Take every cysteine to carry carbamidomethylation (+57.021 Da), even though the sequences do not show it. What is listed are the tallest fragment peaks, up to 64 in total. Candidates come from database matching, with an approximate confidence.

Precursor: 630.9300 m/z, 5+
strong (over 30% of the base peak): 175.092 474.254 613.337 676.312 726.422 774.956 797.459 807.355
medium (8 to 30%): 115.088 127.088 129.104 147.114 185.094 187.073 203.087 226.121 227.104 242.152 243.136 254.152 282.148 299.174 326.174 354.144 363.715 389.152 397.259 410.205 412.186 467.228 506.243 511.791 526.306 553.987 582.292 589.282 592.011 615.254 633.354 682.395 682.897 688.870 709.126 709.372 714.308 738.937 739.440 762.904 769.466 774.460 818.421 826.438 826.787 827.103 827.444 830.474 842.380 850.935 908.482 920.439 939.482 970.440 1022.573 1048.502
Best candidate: QIMSDPAMRLILEQMQKDPQALSEHLK (good)
Chemical formula: C135H228N38O42S3; Precursor mass error: +3.2 ppm; Backbone bonds with an ion: 10 of 26; From protein: Stress-induced-phosphoprotein 1 (STIP1, P31948); Position in protein: 497-523; Organism: Homo sapiens; Precursor neutral mass: 3149.614 Da
Fragment matches: 613.337: y5+, 797.459: y7+, 726.422: y6+, 1022.573: y9+, 511.791: y9++, 762.904: y13++, 688.870: y12-NH3++, 129.104: y1-H2O+, 389.152: int(EQM), 363.715: y6++, 397.259: y3+, 242.152: b2+, 939.482: y16-NH3++, 412.186: int(DPQA), 467.228: int(LSEH), 818.421: y14-NH3++, 354.144: int(SEH), 526.306: y4+, 633.354: y11++, 147.114: y1+

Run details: The sample comes from Homo sapiens. Fragmentation method: HCD.